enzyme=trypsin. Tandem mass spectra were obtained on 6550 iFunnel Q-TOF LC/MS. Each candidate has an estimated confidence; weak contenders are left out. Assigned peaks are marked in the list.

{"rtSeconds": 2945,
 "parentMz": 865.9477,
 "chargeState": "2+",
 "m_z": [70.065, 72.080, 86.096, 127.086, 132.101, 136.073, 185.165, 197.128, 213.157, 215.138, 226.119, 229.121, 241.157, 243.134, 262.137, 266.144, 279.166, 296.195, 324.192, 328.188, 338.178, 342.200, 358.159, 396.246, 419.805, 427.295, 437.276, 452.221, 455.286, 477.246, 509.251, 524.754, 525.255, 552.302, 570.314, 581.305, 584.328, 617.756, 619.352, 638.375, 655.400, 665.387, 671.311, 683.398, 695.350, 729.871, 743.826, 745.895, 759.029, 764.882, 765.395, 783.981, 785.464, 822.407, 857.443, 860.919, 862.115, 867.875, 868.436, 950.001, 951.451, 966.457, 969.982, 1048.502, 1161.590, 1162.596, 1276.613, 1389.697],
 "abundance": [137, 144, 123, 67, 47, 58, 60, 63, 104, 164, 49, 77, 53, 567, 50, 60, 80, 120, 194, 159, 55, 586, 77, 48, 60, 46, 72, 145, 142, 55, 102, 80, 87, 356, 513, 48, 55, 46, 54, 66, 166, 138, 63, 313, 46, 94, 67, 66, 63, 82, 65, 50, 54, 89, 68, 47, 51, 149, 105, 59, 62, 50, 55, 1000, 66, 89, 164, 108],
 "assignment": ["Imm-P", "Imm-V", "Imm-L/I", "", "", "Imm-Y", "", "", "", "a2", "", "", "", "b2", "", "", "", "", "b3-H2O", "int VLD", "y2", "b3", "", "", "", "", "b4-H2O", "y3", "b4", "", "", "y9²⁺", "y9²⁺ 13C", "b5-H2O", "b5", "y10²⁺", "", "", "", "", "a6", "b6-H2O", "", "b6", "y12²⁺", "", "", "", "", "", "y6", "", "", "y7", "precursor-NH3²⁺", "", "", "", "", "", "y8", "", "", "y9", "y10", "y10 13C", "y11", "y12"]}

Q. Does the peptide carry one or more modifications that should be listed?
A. No, there is none to report.

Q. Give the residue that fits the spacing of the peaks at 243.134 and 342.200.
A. Taking the difference yields 99.066, in agreement with valine (V), residue mass 99.068.

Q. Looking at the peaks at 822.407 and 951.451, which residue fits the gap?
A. The gap is 129.044, which matches glutamate (E), residue mass 129.043.

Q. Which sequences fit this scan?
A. ELVLDLPEGEAINYR (prob. 99%)

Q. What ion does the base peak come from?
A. m/z 1048.502 represents y9, namely the last 9 residues (PEGEAINYR), charge 1+.

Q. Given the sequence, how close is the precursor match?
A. The calculated m/z is 865.9516, so the error is -4.5 ppm.